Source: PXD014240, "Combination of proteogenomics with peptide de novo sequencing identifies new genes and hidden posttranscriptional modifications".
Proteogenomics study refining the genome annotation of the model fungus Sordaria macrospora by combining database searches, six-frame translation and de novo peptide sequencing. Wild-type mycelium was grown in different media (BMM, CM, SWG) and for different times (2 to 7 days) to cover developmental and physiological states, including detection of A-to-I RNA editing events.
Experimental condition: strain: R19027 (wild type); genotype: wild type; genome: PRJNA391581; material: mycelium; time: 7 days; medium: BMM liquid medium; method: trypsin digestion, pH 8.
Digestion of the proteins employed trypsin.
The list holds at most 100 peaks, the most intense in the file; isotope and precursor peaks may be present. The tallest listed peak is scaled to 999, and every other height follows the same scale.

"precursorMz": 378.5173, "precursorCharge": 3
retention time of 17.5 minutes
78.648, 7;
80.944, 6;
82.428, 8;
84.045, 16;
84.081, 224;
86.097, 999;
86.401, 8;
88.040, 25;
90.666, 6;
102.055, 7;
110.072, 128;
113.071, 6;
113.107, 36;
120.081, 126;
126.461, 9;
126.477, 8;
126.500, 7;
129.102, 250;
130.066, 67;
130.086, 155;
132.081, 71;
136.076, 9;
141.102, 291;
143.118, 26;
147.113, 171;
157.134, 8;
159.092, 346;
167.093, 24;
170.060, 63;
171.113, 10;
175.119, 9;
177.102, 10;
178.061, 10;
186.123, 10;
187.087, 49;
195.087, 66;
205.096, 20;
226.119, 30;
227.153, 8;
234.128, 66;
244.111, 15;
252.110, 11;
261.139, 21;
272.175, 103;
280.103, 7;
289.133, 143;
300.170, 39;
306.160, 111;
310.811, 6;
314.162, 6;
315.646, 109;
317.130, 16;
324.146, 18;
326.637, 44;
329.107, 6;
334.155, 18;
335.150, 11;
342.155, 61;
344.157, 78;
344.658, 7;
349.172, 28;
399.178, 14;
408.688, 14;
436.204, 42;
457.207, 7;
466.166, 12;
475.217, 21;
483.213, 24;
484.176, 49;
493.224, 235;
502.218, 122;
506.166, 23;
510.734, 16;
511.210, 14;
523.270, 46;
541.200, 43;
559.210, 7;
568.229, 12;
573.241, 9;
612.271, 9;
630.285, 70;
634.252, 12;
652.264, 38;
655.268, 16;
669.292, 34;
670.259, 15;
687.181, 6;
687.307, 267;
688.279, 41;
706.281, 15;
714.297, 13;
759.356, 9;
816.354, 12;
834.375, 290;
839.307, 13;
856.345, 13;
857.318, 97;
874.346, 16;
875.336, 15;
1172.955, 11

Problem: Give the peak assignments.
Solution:
- 147.113: y1 +K
- 349.172: y3 +SD
- 436.204: y4 +S
- 493.224: y5 +G
- 630.285: y6 +H
- 315.646: y6(2+)
- 687.307: y7 +G
- 344.157: y7(2+)
- 834.375: y8 +F
- 510.734: y9(2+) +W
- 300.170: b2 +IW
- 129.102: y1-18
- 130.086: y1-17
- 475.217: y5-18
- 612.271: y6-18
- 669.292: y7-18
- 335.150: y7-18(2+)
- 408.688: y8-18(2+)
- 502.218: y9-17(2+)
- 272.175: a2
- 167.093: internal-GH-28
- 177.102: internal-FG-28
- 195.087: internal-GH
- 205.096: internal-FG
- 252.110: internal-GHG
- 306.160: internal-WF-28
- 334.155: internal-WF
- 342.155: internal-FGH
- 399.178: internal-FGHG
- 84.081: immonium K-17
- 86.097: immonium L/I
- 88.040: immonium D
- 110.072: immonium H
- 120.081: immonium F
- 159.092: immonium W
- 344.658: y7(2+) iso1

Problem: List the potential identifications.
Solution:
#1 IWFGHGSSDK - 99%

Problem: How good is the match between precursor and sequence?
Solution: The calculated m/z equals 378.5173; accordingly, the error equals -0.1 ppm.

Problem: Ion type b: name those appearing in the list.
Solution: b2.

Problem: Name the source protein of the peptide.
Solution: Serine aminopeptidase S33 domain-containing protein (SMACR_06635, A0A8S8ZP31), residues 236 to 245.